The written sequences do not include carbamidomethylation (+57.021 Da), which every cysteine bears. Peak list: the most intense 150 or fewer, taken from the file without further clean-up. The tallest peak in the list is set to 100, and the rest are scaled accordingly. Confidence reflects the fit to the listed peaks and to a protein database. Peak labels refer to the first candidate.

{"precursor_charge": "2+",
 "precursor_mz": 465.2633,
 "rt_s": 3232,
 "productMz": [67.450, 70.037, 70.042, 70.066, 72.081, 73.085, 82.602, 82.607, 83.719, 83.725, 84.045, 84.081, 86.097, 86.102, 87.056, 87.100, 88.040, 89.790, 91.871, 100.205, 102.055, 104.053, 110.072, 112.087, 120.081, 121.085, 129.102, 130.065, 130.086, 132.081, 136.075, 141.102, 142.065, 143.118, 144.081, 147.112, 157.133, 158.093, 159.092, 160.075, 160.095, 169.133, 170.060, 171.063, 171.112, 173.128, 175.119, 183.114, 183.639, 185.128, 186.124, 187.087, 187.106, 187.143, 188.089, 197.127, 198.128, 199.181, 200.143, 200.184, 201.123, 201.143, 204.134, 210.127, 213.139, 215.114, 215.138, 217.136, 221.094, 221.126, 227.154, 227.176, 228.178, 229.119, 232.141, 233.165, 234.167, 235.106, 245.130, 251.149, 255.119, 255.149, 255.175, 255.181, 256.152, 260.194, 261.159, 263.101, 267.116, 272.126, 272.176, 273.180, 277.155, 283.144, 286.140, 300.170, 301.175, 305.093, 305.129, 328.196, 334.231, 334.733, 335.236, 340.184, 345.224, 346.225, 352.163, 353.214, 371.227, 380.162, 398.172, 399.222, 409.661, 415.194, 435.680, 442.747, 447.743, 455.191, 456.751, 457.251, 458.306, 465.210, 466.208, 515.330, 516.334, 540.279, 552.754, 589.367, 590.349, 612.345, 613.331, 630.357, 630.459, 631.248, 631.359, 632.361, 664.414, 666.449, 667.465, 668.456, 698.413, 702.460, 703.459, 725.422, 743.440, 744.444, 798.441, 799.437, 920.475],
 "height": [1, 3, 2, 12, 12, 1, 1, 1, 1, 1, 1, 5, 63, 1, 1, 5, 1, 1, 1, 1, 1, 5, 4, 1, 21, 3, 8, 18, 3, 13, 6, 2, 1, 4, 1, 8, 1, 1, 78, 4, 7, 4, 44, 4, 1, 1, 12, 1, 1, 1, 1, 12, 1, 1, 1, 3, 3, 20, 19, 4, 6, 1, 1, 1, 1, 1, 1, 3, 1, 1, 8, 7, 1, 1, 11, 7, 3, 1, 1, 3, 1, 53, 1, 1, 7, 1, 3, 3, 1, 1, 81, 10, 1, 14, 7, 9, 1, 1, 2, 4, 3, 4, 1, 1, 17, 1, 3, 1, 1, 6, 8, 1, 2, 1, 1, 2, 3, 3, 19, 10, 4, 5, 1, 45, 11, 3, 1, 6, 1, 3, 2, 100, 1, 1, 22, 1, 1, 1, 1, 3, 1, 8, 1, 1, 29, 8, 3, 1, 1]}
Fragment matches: {"86.097": "imm. L/I", "87.100": "imm. L/I isotope", "88.040": "imm. D", "112.087": "imm. R-NH3", "143.118": "GI-CO internal", "158.093": "y1-NH3", "159.092": "imm. W", "160.095": "imm. W isotope", "171.112": "GI internal", "175.119": "y1", "199.181": "II-CO internal", "200.184": "II-CO internal isotope", "201.123": "LD-CO internal", "215.114": "y2-NH3", "227.176": "II internal", "228.178": "II internal isotope", "229.119": "LD internal", "232.141": "y2", "272.176": "a2", "273.180": "a2 isotope", "286.140": "LDG internal", "300.170": "b2", "301.175": "b2 isotope", "328.196": "y3-NH3", "345.224": "y3", "346.225": "y3 isotope", "399.222": "LDGI internal", "415.194": "b3", "456.751": "precursor-NH3++", "457.251": "precursor-NH3++ isotope", "458.306": "y4", "515.330": "y5", "516.334": "y5 isotope", "612.345": "y6-H2O", "613.331": "y6-NH3", "630.357": "y6", "631.359": "y6 isotope", "632.361": "y6 2nd isotope", "743.440": "y7", "744.444": "y7 isotope"}
Top candidate: WLDGIIGR - 0.99
PTMs: none
Monoisotopic mass: 928.5131 Da
Error: -1.1 ppm
Backbone bonds with an ion: 7 of 7
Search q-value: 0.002
Protein match: non-specific serine/threonine protein kinase (PSYICH_LOCUS4557, A0A9P0CR31)
Taxon: Psylliodes chrysocephalus
Specificity: one end was not made by the enzyme

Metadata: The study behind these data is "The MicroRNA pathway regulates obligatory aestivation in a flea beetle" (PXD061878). This one is from Psylliodes chrysocephalus. Experimental condition: material: whole body, adult females (pool of 4). Digest: trypsin. The peptide ions were fragmented by HCD; the mass spectrometer was Q Exactive.